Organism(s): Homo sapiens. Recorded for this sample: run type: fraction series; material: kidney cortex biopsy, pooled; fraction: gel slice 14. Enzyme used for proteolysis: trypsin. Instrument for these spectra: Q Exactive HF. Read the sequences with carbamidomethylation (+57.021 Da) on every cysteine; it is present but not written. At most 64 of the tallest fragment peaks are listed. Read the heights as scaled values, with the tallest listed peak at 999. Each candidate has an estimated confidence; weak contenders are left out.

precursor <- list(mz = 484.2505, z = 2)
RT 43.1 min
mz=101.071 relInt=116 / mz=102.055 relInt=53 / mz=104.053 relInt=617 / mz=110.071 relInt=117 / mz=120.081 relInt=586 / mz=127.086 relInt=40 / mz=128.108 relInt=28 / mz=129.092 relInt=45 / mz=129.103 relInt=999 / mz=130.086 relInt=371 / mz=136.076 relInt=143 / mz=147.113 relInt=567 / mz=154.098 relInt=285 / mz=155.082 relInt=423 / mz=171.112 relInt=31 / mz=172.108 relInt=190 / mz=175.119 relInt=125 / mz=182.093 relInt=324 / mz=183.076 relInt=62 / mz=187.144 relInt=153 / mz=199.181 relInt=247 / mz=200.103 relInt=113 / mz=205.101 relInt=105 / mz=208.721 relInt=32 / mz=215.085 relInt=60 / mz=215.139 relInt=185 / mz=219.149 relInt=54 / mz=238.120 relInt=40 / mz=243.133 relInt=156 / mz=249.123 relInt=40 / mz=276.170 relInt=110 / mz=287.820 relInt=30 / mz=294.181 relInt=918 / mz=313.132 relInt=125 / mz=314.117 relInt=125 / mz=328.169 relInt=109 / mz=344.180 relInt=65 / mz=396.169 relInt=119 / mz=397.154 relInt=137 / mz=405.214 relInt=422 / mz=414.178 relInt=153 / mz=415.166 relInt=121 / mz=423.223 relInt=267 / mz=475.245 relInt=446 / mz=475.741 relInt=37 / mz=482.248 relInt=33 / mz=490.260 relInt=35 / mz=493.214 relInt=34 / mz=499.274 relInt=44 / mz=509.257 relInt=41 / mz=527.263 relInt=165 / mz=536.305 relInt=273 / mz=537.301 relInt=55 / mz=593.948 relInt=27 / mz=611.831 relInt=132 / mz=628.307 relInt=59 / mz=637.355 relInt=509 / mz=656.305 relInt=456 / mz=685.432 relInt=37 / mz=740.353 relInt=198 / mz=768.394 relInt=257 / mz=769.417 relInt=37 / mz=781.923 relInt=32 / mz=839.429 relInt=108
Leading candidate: QAMTLEFK [0.99]
Modifications: none; Calculated monoisotopic mass: 966.4845 Da; Explained intensity: 75%; Bond coverage: 7 of 7; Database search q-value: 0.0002; Species: Homo sapiens; Measured neutral mass: 966.486 Da; Stretches of unproven order: none
Peaks accounted for: a1 at 101.07 | imm(E) at 102.06 | imm(M) at 104.05 | imm(F) at 120.08 | y1-H2O at 129.10 | y1-NH3 at 130.09 | y1 at 147.11 | a2 at 172.11 | b2-H2O at 182.09 | b2-NH3 at 183.08 | int(TL-CO) at 187.14 | b2 at 200.10 | int(TL) at 215.14 | int(LE) at 243.13 | y2-H2O at 276.17 | y2 at 294.18 | b3-H2O at 313.13 | b3-NH3 at 314.12 | int(TLE) at 344.18 | y3-H2O at 405.21 | b4-H2O at 414.18 | b4-NH3 at 415.17 | y3 at 423.22 | precursor-H2O(2+) at 475.25 | precursor-NH3(2+) at 475.74 | b5-H2O at 527.26 | y4 at 536.31 | y5 at 637.36 | b6-H2O at 656.31 | y6 at 768.39 | y7 at 839.43